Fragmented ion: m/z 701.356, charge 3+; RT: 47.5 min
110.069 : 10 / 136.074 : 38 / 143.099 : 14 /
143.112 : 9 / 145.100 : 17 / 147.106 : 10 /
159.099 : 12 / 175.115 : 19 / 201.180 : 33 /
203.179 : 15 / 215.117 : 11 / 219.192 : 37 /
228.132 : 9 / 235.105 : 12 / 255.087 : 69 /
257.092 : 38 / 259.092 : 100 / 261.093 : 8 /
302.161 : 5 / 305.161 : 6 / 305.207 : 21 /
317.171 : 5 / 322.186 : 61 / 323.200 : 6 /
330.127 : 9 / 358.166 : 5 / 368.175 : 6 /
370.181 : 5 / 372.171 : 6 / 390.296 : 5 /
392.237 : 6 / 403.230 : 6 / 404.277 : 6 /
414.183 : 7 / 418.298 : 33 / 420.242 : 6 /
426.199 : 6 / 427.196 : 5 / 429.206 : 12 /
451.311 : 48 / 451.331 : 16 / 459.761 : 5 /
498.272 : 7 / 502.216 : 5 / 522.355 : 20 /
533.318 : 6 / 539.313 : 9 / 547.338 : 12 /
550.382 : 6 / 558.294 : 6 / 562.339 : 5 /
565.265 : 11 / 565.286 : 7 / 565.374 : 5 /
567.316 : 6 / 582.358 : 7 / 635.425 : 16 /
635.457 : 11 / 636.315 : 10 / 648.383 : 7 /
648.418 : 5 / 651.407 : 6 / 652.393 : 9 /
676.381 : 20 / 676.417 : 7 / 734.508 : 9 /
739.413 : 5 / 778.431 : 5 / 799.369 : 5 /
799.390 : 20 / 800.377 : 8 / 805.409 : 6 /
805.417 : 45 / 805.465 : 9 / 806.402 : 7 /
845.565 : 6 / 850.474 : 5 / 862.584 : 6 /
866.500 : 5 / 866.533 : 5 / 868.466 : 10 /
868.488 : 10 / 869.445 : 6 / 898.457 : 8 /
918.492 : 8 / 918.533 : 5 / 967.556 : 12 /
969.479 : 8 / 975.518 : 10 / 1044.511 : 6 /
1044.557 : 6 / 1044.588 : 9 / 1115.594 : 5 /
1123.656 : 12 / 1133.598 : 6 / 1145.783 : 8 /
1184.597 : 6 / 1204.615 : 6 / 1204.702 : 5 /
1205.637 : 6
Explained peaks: 322.186 y2; 805.417 b4; 136.074 imm Y; 418.298 b1; 676.381 b3; 547.338 b2; 565.265 y5; 975.518 b6; 636.315 y6; 898.457 y8; 918.492 b5; 969.479 y9; 648.383 a3; 1044.557 b7-H2O; 1204.615 b9; 305.161 y2-NH3; 1133.598 b8; 1115.594 b8-H2O; 799.369 y7; 390.296 a1
Sequence: [iTRAQ8plex]-IEEELGSAAVYAGAN[Deamidated]FR
Assignment confidence: 98%
Lower-ranked matches: -
Monoisotopic mass: 2101.0635 Da | Matched intensity: 25% | Bonds covered: 12 of 16 | Protein's organism: Arachis hypogaea | Neutral mass: 2101.046 Da | Order not fixed by the main ion series: S7-A8, G13-N15, F16-R17

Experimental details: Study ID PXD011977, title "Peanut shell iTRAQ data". The specimen is from Arachis hypogaea. Conditions of this sample: run type: fraction series; material: shell; extract: high-pH reversed-phase peptide fraction; itraq channels: mixed treatment conditions. Peptides were generated by digestion with trypsin. MS used: TripleTOF 5600.